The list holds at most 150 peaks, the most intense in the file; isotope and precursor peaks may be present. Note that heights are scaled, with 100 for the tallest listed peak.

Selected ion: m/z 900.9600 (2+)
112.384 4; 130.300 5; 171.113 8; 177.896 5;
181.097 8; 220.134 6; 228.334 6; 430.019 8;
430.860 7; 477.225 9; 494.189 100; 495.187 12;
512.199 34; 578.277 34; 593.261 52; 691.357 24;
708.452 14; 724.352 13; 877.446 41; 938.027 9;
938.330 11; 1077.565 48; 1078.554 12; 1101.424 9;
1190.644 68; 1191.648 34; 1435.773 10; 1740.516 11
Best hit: (pyro)-QSDPTVLSLWLTENSK (90%)
Monoisotopic mass: 1799.8941 Da
Backbone bonds with an ion: 7 of 15
Measured neutral mass: 1799.905 Da
Order not fixed by the main ion series: Q1-T5, S8-L9, E13-K16
Fragment annotation: 477.225: y4, 578.277: y5, 691.357: y6, 877.446: y7, 1077.565: y9, 1190.644: y10, 512.199: b5, 724.352: b7, 494.189: b5-H2O, 593.261: b6-H2O, 1191.648: y10 13C

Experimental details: The biological source of the sample is Homo sapiens. Proteins were subjected to digestion with trypsin. Tandem mass spectra were obtained by HCD.